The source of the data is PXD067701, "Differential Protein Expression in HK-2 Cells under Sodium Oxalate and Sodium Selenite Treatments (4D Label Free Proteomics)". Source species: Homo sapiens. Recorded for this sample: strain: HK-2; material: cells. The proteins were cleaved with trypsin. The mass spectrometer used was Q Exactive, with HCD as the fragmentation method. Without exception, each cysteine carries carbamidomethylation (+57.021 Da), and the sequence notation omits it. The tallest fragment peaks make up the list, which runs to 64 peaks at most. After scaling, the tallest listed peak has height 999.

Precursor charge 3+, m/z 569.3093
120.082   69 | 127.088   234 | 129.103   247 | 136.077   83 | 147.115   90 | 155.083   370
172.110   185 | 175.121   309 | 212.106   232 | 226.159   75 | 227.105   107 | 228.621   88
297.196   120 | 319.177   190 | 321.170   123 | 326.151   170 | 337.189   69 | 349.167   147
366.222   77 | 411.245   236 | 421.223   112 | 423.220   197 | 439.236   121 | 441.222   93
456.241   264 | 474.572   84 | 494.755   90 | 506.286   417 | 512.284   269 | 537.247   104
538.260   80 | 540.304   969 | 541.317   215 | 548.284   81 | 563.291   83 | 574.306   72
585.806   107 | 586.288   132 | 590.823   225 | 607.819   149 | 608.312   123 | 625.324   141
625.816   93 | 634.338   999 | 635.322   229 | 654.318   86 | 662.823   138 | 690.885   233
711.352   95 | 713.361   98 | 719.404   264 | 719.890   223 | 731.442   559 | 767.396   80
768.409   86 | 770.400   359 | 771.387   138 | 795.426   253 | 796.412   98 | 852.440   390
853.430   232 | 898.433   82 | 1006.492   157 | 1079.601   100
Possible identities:
1) GGGPGLSTPGGHPKPPHR | strong, 90%
Mods: none
Theoretical neutral mass: 1704.8808 Da
Bonds covered: 10 of 17
Taxon: Homo sapiens
Residues whose order the peaks leave open: P9-H12, P13-K14, P15-H17
Assigned peaks:
- 634.338: y(12) 2+
- 540.304: y(10) 2+
- 731.442: y(6)
- 506.286: y(4)
- 175.121: y(1)
- 512.284: y(15) 3+
- 719.404: y(14) 2+
- 690.885: y(13) 2+
- 212.106: int GGP
- 590.823: y(11) 2+
- 326.151: b(5)
- 349.167: int PGGH
- 625.324: y(12)-H2O 2+
- 439.236: b(6)
- 421.223: b(6)-H2O
- 1079.601: y(10)
- 796.412: y(16) 2+
- 625.816: y(12)-NH3 2+
- 563.291: prec-H2O 3+
- 366.222: y(6) 2+